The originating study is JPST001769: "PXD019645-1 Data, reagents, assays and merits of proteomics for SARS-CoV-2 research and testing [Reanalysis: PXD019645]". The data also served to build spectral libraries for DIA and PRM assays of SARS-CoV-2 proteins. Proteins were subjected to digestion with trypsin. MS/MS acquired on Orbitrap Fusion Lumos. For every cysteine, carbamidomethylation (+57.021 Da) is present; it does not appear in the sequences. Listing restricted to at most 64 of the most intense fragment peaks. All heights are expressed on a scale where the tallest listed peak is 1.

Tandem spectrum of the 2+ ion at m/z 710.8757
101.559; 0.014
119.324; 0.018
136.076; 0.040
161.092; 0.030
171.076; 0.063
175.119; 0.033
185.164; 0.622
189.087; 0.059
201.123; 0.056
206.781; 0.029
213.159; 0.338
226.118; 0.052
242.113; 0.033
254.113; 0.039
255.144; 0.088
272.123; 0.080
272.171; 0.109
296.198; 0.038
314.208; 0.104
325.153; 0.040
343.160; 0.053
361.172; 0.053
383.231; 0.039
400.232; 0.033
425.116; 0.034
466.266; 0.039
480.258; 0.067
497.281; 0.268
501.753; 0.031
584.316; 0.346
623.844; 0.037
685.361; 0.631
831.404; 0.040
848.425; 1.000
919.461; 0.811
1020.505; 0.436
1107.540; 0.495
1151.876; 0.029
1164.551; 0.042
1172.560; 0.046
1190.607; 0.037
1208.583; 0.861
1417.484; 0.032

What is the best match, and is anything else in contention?
LVTSTAYTSPQPR (99%)

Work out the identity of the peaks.
imm Y at 136.08, TS-CO internal at 161.09, TS-H2O internal at 171.08, y1+ at 175.12, a2+ at 185.16, TS internal at 189.09, VT internal at 201.12, b2+ at 213.16, PQ internal at 226.12, y2-NH3+ at 255.14, y2+ at 272.17, b3-H2O+ at 296.20, b3+ at 314.21, TSTA internal at 361.17, b4-H2O+ at 383.23, y3+ at 400.23, y4-NH3+ at 480.26, y4+ at 497.28, y9-H2O++ at 501.75, y5+ at 584.32, y6+ at 685.36, y7-NH3+ at 831.40, y7+ at 848.43, y8+ at 919.46, y9+ at 1020.51, y10+ at 1107.54, y11+ at 1208.58